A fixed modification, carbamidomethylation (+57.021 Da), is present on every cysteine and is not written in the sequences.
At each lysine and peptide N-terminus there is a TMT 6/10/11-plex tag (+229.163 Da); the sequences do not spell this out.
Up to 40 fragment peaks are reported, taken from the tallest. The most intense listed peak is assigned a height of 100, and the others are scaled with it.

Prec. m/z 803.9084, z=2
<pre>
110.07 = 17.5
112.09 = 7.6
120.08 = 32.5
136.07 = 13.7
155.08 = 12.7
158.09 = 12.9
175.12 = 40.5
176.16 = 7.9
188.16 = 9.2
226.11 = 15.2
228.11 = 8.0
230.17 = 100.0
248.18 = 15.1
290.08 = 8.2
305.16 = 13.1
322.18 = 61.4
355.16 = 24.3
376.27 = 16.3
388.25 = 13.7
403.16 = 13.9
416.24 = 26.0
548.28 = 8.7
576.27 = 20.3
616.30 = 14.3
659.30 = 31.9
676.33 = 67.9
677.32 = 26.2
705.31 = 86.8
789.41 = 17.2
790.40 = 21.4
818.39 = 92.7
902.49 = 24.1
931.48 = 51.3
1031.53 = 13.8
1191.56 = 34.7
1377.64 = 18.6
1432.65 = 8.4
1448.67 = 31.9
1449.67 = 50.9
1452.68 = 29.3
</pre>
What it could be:
#1 WCELIPGAEFR: high
Calculated mass: 1605.8176 Da
Bond coverage: 7 of 10
Protein: Translation initiation factor eIF2 assembly protein (Cdc123, Q8CII2)
Observed mass: 1605.802 Da
Stretches of unproven order: P6-E9
Peak annotations: 112.09 = imm(R-NH3), 120.08 = imm(F), 155.08 = int(PG), 158.09 = y1-NH3, 175.12 = y1, 226.11 = int(PGA), 230.17 = intact tag, 290.08 = int(CE), 305.16 = y2-NH3, 322.18 = y2, 355.16 = int(PGAE), 388.25 = a1, 403.16 = int(CEL), 416.24 = b1, 548.28 = a2, 576.27 = b2, 659.30 = y6-NH3, 676.33 = y6, 677.32 = a3, 705.31 = b3, 789.41 = y7, 790.40 = a4, 818.39 = b4, 902.49 = y8, 931.48 = b5, 1031.53 = y9, 1191.56 = y10

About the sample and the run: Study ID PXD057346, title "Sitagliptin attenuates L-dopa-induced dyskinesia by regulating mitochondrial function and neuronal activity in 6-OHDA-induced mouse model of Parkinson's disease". The sample analysed here came from Mus musculus. Sample conditions: run type: fraction series; material: striatum; mixed conditions: vehicle + L-dopa and sitagliptin + L-dopa; fraction: fraction 07. Digestion: trypsin. The peptide ions were fragmented by HCD; the mass spectrometer was Orbitrap Exploris 240.